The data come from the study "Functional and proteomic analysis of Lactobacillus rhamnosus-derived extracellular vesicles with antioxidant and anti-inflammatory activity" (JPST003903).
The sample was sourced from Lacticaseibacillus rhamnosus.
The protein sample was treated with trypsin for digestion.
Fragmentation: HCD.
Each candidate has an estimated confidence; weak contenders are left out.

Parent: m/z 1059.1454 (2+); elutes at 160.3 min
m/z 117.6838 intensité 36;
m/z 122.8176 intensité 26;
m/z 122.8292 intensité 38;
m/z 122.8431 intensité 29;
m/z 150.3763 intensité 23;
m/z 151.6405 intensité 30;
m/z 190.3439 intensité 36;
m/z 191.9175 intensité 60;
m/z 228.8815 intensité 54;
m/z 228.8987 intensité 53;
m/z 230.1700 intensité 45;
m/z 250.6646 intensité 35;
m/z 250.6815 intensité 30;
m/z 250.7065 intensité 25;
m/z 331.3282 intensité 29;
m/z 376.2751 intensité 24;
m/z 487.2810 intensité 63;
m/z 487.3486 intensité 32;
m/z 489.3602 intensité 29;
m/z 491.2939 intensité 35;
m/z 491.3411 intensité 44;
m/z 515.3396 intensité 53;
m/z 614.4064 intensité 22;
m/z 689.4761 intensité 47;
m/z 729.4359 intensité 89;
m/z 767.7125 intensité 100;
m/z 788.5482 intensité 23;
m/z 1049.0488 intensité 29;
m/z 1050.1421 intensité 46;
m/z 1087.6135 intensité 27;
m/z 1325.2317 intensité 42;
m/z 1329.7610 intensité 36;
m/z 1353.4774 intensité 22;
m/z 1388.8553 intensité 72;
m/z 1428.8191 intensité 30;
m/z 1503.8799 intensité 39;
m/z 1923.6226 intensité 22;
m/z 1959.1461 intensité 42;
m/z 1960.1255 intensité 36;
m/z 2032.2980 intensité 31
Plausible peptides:
* (+229.16)-VSVVDGSLTELVSILK(+229.16) (0.99)
Calculated monoisotopic mass: 2116.2761 Da | Precursor error: +0.1 ppm | Matched intensity: 39% | Backbone bonds with an ion: 8 of 15 | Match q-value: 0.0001 | Neutral mass: 2116.276 Da | Order not fixed by the main ion series: V1-V3, G6-T9, E10-L11, S13-I14
Ions assigned: 729.4359: b5+, 1388.8553: y11+, 515.3396: b3+, 689.4761: y4+, 1050.1421: parent-H2O++, 230.1700: intact tag, 1503.8799: y12+, 1329.7610: b11+, 487.3486: a3+, 1428.8191: b12+, 489.3602: y2+, 1087.6135: b9+, 376.2751: y1+, 788.5482: y5+, 614.4064: b4+